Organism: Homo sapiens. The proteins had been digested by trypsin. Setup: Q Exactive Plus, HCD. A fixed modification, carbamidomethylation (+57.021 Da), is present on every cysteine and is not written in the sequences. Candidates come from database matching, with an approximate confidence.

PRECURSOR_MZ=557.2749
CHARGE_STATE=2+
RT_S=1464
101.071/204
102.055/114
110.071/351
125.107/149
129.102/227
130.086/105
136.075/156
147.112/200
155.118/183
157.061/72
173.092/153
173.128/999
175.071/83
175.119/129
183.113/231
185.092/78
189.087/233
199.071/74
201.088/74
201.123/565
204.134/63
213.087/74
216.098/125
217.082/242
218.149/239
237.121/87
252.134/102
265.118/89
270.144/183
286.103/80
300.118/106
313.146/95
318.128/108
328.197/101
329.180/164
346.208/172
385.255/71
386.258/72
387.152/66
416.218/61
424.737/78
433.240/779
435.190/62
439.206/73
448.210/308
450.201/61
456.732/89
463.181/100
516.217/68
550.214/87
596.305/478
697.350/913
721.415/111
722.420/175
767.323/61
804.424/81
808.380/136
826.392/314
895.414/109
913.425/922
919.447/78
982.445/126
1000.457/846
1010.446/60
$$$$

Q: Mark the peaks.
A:
147.112,y1 +K
218.149,y2 +A
346.208,y3 +Q
433.240,y4 +S
596.305,y5 +Y
697.350,y6 +T
826.392,y7 +E
913.425,y8 +S
1000.457,y9 +S
201.123,b2 +LS
129.102,y1-H2O
130.086,y1-NH3
328.197,y3-H2O
329.180,y3-NH3
808.380,y7-H2O
895.414,y8-H2O
448.210,y8-H2O++
982.445,y9-H2O
183.113,b2-H2O
270.144,b3-H2O
173.128,a2
157.061,internal SS-H2O
175.071,internal SS
189.087,internal SE-CO
199.071,internal SE-H2O
216.098,internal SQ
217.082,internal SE
237.121,internal TY-CO
265.118,internal TY
300.118,internal SET-H2O
318.128,internal SET
450.201,internal YSQA
101.071,imm. Q
102.055,imm. E
136.075,imm. Y

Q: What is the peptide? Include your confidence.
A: LSSETYSQAK
Reliability: near certain, 99%

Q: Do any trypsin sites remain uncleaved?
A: There are none.

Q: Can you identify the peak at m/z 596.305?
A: The peak at m/z 596.305 is assigned to y5, which represents the last 5 residues (YSQAK), charge 1+.

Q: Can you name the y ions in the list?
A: y1, y2, y3, y4, y5, y6, y7, y8 and y9.

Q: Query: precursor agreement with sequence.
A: The m/z calculates to 557.2748, so the error is +0.3 ppm.